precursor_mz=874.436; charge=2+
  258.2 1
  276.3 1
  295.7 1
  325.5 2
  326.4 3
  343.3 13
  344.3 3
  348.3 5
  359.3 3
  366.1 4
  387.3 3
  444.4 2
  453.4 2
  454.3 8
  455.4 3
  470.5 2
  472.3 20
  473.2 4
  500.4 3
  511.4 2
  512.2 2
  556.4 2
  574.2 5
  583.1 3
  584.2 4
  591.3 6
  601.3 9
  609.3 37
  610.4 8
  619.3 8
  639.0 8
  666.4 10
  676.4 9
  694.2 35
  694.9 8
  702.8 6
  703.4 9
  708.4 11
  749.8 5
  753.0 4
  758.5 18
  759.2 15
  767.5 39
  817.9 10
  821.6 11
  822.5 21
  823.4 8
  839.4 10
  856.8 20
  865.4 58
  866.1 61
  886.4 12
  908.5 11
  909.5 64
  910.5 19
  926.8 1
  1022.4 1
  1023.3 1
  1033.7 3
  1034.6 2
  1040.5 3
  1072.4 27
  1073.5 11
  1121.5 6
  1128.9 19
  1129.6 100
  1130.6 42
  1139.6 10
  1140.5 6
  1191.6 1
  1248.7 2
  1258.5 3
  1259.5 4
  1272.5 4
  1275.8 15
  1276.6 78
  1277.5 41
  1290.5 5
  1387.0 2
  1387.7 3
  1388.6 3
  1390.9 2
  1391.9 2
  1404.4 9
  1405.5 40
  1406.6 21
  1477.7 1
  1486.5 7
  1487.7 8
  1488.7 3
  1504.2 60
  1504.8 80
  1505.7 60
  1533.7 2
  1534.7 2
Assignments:
- 343.3: y3 +VPK
- 609.3: y5 +HE
- 708.4: y6 +V
- 822.5: y7 +N
- 909.5: y8 +S
- 1072.4: y9 +Y
- 1129.6: y10 +G
- 1276.6: y11 +F
- 1533.7: y13 +EQ
- 767.5: y13++
- 817.9: y14++ +T
- 619.3: b5
- 676.4: b6 +G
- 839.4: b7 +Y
- 1040.5: b9 +SN
- 1139.6: b10 +V
- 1405.5: b12 +HE
- 1504.8: b13 +V
- 758.5: y13-H2O++
- 601.3: b5-H2O
- 908.5: b8-H2O
- 1121.5: b10-H2O
- 1487.7: b13-NH3
- 1248.7: a11
- 472.3: b4 or y4
- 865.4: p-H2O++
- 610.4: y5 13C
- 823.4: y7 13C
- 910.5: y8 13C
- 1073.5: y9 13C
- 1130.6: y10 13C
- 1140.5: b10 13C
- 1277.5: y11 13C
- 1406.6: b12 13C
- 1488.7: b13-NH3 13C
- 1505.7: b13 13C
- 1534.7: y13 13C
Leading candidate: LTEQFGYSNVHEVPK
Assignment confidence: near certain
Share of listed intensity explained: 68%; Protein: Large ribosomal subunit protein uL5 (rplE, B1XJS7); Position in protein: 17-31; Neutral mass: 1746.857 Da; Residues the ladder does not order: E3-Q4, H11-E12, P14-K15

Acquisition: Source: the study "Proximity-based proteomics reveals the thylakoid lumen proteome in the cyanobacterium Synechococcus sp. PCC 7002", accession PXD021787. The study covers Synechococcus sp. and Picosynechococcus sp. PCC 7002. Recorded for this sample: strain: PCC 7002; material: cells; medium: A+ medium, 37 °C, continuous light; treatment: biotin-phenol 2.5 mM 30 min then H2O2 10 mM 1 min (APEX2 labelling); extract: streptavidin enrichment of biotinylated proteins, on-bead trypsin digest. Proteolysis was carried out with trypsin. Data were collected on Q Exactive HF-X. Expect fragment mass errors of up to 0.5 m/z.